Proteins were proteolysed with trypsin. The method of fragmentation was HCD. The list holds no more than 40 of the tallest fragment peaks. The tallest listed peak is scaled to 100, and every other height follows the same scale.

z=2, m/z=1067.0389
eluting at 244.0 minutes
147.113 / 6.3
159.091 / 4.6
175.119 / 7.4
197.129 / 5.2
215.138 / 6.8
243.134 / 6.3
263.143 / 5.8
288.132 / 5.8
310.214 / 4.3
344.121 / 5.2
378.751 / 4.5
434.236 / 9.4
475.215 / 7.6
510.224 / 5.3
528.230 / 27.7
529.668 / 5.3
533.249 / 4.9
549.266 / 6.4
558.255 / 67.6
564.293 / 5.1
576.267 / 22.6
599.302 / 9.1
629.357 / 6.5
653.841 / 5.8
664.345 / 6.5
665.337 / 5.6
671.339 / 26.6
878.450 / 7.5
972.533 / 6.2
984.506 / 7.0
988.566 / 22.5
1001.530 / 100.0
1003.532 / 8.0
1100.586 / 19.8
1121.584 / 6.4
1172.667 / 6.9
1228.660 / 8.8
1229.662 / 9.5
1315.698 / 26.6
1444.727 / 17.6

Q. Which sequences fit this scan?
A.
#1 (pyro)-QSYLTLESGAVPLLEDTASR	0.99

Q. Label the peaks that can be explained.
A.
y1	175.119
y4	434.236
y5	549.266
y9	1001.530
y10	1100.586
y12	1228.660
y13	1315.698
y14	1444.727
b4	475.215
b5	576.267
y9-NH3	984.506
b3-H2O	344.121
b5-H2O	558.255
b6-H2O	671.339
internal VP	197.129
internal LT	215.138
internal LE	243.134
internal VPL	310.214
y12 isotope	1229.662

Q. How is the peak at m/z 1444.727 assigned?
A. Peak m/z 1444.727 -> y14: the last 14 residues (ESGAVPLLEDTASR), charge 1+.

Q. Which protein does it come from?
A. Nesprin-2 (SYNE2, Q8WXH0), residues 5231 to 5250.